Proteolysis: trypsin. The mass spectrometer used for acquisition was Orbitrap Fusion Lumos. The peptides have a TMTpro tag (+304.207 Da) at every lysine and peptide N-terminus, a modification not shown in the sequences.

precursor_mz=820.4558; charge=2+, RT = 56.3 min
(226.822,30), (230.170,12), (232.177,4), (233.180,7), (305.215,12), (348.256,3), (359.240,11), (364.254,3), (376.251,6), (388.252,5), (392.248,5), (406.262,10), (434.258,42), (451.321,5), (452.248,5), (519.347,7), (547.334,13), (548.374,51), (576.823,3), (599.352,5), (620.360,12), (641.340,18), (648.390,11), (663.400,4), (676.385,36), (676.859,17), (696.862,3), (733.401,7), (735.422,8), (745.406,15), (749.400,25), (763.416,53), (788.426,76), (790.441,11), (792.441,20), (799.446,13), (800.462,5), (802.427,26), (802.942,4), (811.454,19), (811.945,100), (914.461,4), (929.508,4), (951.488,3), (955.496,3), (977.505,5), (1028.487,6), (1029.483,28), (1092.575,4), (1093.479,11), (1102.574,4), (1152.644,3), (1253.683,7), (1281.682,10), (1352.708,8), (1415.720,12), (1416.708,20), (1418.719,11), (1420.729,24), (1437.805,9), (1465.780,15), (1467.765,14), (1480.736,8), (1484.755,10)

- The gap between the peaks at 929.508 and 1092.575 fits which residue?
  A gap of 163.067 fits tyrosine (Y), residue mass 163.063.

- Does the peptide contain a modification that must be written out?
  The answer is no.

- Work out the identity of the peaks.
  359.24 is y3 | 800.46 is y7 | 929.51 is y8 | 1092.58 is y9 | 392.25 is b1 | 1152.64 is b7 | 576.82 is b7++ | 1281.68 is b8 | 641.34 is b8++ | 1352.71 is b9 | 676.86 is b9++ | 1465.78 is b10 | 733.40 is b10++ | 951.49 is b5-NH3 | 364.25 is a1 | 1253.68 is a8 | 1437.81 is a10 | 811.45 is p-H2O++ | 811.95 is p-NH3++ | 305.22 is intact tag

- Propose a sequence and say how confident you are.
  SRYEQLAEAIR (confidence 99%)

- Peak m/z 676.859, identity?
  m/z 676.859 is labelled b9++, which refers to the first 9 residues (SRYEQLAEA), charge 2+.